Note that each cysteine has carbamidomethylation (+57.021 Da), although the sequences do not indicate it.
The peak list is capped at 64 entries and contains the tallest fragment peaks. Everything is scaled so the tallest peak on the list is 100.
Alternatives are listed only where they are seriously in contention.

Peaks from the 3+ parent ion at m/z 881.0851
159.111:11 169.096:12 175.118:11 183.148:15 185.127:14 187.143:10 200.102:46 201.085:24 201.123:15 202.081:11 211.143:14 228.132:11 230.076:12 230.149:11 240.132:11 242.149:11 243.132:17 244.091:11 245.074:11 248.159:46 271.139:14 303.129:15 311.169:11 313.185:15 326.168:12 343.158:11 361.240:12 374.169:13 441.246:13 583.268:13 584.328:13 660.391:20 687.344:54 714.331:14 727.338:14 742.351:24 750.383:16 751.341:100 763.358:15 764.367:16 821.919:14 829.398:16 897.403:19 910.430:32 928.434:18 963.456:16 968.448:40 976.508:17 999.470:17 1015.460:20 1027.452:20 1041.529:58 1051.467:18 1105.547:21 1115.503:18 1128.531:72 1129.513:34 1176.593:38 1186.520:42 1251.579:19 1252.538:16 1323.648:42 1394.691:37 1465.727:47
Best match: AYHEQLSVAEITNASFEPASMM(+15.99)AK
Conf.: 30%
Could also be: AYHEQLSVAEITNASFEPASM(+15.99)MAK (prob. 30%); AYHEQLSVAEITNSAFEPASM(+15.99)MAK (prob. 10%)
Observed mass: 2640.233 Da
Peak assignments under the best match: 583.268 = y(5); 751.341 = y(7) +PA; 1027.452 = y(9) +FE; 742.351 = b(6); 829.398 = b(7) +S; 928.434 = b(8) +V; 999.470 = b(9) +A; 1128.531 = b(10) +E; 764.367 = b(14)(2+); 201.123 = y(2)-NH3; 687.344 = y(7)-CH4SO; 963.456 = y(9)-CH4SO; 910.430 = b(8)-H2O; 374.169 = int(FEP)

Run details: enzyme=trypsin. The spectra were recorded on Q Exactive.